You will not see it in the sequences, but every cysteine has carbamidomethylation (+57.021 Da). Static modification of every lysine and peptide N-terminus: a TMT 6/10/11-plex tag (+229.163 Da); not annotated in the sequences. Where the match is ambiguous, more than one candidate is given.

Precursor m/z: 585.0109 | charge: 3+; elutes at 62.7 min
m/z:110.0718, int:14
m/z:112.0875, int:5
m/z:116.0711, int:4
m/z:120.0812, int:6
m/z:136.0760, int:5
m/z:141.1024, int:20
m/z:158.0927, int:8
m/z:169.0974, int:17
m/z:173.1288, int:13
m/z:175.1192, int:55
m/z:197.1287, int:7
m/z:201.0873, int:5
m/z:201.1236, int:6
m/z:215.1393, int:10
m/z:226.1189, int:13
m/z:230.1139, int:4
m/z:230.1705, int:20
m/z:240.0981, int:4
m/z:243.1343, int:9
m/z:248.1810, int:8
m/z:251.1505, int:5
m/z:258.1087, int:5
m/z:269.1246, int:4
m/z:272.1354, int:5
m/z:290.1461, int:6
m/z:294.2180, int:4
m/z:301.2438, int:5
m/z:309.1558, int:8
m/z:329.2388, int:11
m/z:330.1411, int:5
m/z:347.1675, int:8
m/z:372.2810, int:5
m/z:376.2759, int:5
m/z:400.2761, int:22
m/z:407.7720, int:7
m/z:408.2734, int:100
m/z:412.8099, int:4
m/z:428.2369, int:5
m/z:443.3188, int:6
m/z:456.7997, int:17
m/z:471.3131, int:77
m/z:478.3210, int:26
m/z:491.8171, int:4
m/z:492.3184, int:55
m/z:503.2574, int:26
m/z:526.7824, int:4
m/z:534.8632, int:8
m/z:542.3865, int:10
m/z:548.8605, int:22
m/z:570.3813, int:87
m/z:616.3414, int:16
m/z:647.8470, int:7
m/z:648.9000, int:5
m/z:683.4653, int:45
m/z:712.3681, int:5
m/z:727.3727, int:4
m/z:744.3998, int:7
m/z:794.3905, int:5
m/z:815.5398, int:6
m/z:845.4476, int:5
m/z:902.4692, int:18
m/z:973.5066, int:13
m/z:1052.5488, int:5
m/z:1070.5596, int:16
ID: VAAVLPAGTQLGVGDR
Reliability: 0.99
Elemental formula: C74[13C]4H134N21[15N]O23 | Calculated mass: 1752.0097 Da | Taxon: Synechococcus elongatus | Observed mass: 1752.011 Da | Residues whose order the peaks leave open: G12-V13
Fragment ions: 112.0875: imm(R-17); 141.1024: internal PA-28; 158.0927: y1-17; 169.0974: internal PA; 175.1192: y1; 226.1189: internal PAG; 230.1139: internal TQ; 230.1705: tag ion; 272.1354: y2-18; 290.1461: y2; 301.2438: a1; 329.2388: b1; 330.1411: y3-17; 347.1675: y3; 372.2810: a2; 400.2761: b2; 443.3188: a3; 471.3131: b3; 503.2574: y5; 526.7824: y11-18^2; 542.3865: a4; 570.3813: b4; 616.3414: y6; 683.4653: b5; 727.3727: y7-17; 744.3998: y7; 845.4476: y8; 902.4692: y9; 973.5066: y10; 1052.5488: y11-18; 1070.5596: y11

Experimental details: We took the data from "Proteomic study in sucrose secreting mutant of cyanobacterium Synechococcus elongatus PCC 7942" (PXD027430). The sample comes from Synechococcus elongatus PCC 7942 = FACHB-805. Sample conditions: strain: PCC 7942. Digestion: trypsin. Spectra from Q Exactive HF.